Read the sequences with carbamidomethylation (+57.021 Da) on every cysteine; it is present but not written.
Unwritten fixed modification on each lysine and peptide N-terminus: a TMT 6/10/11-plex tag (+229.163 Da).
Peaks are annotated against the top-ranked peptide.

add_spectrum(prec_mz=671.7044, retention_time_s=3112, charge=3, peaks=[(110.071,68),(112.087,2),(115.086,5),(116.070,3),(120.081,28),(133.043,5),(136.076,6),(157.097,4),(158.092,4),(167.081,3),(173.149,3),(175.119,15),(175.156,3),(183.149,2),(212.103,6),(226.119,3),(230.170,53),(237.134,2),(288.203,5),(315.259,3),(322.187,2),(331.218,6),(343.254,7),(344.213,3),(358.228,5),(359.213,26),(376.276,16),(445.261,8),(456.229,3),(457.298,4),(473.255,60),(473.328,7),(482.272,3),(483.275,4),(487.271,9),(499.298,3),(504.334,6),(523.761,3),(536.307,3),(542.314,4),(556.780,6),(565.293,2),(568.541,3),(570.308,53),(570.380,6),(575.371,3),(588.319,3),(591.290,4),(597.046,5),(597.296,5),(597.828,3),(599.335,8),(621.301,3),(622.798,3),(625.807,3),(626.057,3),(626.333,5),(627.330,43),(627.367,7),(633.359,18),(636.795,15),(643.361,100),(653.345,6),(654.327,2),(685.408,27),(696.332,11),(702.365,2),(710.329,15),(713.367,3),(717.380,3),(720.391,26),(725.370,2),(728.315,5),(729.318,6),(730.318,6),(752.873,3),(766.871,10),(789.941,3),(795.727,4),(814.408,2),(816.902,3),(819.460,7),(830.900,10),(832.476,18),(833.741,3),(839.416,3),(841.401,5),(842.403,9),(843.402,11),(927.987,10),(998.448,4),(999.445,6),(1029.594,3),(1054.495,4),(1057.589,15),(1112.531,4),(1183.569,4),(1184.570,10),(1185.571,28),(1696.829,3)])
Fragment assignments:
| m/z | ion |
|---|---|
| 110.071 | Imm-H |
| 230.170 | whole tag |
| 120.081 | Imm-F |
| 685.408 | b4 |
| 720.391 | y4 |
| 633.359 | y3 |
| 832.476 | b5 |
| 376.276 | y1 |
| 1057.589 | b7 |
| 819.460 | y5 |
| 570.380 | b3 |
| 133.043 | Imm-C(cam) |
| 457.298 | b2 |
| 1029.594 | a7 |
| 536.307 | y2 |
| 597.828 | b8 2+ |
| 344.213 | b1 |
| 713.367 | y10-H2O 2+ |
Hits:
  NILDFPQHVSPCK, secure, 99%
Mods: only the fixed ones; Molecular formula: C85[13C]8H147N21[15N]2O24S; Calculated monoisotopic mass: 2012.0919 Da; Mass error: -0.3 ppm; Share of listed intensity explained: 30%; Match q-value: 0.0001; Organism: Mus musculus; Order not fixed by the main ion series: P6-Q7

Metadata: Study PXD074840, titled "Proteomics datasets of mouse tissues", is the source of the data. Derived from Mus musculus. Experimental condition: strain: C57BL/6N; sex: male and female mixed in TMT set. Proteins were subjected to digestion with trypsin. The instrument was Orbitrap Exploris 240, and the fragmentation method was HCD.